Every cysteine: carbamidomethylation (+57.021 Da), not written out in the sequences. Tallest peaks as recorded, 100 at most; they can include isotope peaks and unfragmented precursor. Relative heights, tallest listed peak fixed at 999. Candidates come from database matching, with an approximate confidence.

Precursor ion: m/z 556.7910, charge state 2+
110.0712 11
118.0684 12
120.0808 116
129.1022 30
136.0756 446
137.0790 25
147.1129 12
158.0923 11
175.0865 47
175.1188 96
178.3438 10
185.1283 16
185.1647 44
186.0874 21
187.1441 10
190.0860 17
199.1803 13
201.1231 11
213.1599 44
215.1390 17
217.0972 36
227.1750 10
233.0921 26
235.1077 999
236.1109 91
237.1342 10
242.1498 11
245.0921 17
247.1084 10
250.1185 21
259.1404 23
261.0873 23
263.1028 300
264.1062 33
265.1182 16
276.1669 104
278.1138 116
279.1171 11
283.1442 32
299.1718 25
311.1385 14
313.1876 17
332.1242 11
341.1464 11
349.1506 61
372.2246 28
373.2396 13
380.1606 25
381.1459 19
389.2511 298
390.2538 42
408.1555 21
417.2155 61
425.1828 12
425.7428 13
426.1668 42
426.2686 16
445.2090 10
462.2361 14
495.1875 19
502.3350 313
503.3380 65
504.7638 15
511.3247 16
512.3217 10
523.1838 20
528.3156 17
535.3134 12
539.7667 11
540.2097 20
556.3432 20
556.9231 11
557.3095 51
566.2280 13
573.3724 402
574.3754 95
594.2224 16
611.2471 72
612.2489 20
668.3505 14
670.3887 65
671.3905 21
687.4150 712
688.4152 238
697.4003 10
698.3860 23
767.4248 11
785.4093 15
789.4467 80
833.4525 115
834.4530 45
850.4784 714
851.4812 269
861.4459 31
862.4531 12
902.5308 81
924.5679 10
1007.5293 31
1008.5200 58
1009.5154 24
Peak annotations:
m/z 120.0808: immonium F
m/z 136.0756: immonium Y
m/z 137.0790: immonium Y isotope
m/z 158.0923: y(1)-NH3
m/z 175.1188: y(1)
m/z 185.1283: AI internal
m/z 186.0874: NA internal
m/z 187.1441: LT-CO internal
m/z 199.1803: IL-CO internal
m/z 215.1390: LT internal
m/z 227.1750: IL internal
m/z 235.1077: a(2)
m/z 236.1109: a(2) isotope
m/z 245.0921: b(2)-H2O
m/z 250.1185: YN-CO internal
m/z 259.1404: y(2)-NH3
m/z 263.1028: b(2)
m/z 264.1062: b(2) isotope
m/z 276.1669: y(2)
m/z 278.1138: YN internal
m/z 279.1171: YN internal isotope
m/z 283.1442: FY-CO internal
m/z 299.1718: NAI internal
m/z 311.1385: FY internal
m/z 349.1506: YNA internal
m/z 372.2246: y(3)-NH3
m/z 389.2511: y(3)
m/z 390.2538: y(3) isotope
m/z 408.1555: b(3)-H2O
m/z 425.1828: FYN internal
m/z 425.7428: y(7)^2
m/z 426.1668: b(3)
m/z 462.2361: YNAI internal
m/z 502.3350: y(4)
m/z 503.3380: y(4) isotope
m/z 523.1838: b(4)-NH3
m/z 540.2097: b(4)
m/z 573.3724: y(5)
m/z 574.3754: y(5) isotope
m/z 594.2224: b(5)-NH3
m/z 611.2471: b(5)
m/z 612.2489: b(5) isotope
m/z 670.3887: y(6)-NH3
m/z 671.3905: y(6)-NH3 isotope
m/z 687.4150: y(6)
m/z 688.4152: y(6) isotope
m/z 833.4525: y(7)-NH3
m/z 834.4530: y(7)-NH3 isotope
m/z 850.4784: y(7)
m/z 851.4812: y(7) isotope
Peptide: DFYNAILTR - 99%
Modified residues: none
Elemental formula: C51H77N13O15
Error: +1.1 ppm
Share of listed intensity explained: 85%
Backbone bonds with an ion: 7 of 8
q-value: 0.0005
Cleavage: one end was not made by the enzyme
Order not shown by the fragments: D1-F2

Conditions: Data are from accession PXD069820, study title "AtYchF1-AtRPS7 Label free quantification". Species sampled: Arabidopsis thaliana. Conditions of this sample: material: whole seedlings; time: 11 days old. The proteins underwent trypsin digestion. Run on Orbitrap Fusion Lumos, fragmented with HCD.